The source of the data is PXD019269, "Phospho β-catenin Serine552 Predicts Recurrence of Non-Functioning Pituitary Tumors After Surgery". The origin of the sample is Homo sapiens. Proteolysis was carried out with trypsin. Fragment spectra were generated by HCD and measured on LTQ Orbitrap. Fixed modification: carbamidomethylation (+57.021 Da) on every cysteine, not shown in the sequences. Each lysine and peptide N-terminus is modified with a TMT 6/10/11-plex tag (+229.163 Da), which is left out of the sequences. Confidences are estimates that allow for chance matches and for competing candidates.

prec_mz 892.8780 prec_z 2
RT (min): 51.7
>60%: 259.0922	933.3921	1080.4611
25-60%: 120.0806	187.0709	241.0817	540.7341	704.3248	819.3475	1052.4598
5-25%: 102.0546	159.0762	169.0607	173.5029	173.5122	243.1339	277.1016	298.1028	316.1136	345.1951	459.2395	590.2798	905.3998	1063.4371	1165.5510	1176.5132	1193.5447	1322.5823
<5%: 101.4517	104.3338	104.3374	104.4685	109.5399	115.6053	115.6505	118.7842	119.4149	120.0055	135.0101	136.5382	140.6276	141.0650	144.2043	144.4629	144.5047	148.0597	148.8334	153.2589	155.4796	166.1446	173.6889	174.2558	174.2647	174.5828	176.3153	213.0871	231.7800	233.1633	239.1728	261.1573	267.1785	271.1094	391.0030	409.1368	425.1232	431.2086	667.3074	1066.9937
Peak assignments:
- 148.0597: y1
- 277.1016: y2
- 345.1951: b1
- 459.2395: b2
- 590.2798: b3
- 704.3248: b4
- 819.3475: b5
- 933.3921: b6
- 1080.4611: b7
- 1193.5447: b8
- 1322.5823: b9
- 259.0922: y2-H2O
- 1063.4371: b7-NH3
- 1176.5132: b8-NH3
- 905.3998: a6
- 1052.4598: a7
- 1165.5510: a8
- 159.0762: internal-EG-CO
- 169.0607: internal-EG-H2O
- 187.0709: internal-EG
- 233.1633: internal-FL-CO
- 243.1339: internal-LE
- 261.1573: internal-FL
- 298.1028: internal-EGE-H2O
- 316.1136: internal-EGE
- 102.0546: imm(E)
- 120.0806: imm(F)
Peptide call: DNMNDNFLEGEEE (secure, 99%)
Molecular formula: C70[13C]4H110N17[15N]O31S; Mass error: +0.3 ppm; Matched intensity: 74%; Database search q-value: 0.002; From protein: Secretogranin-1 (CHGB, P05060); Position in protein: 540-552; Precursor neutral mass: 1783.741 Da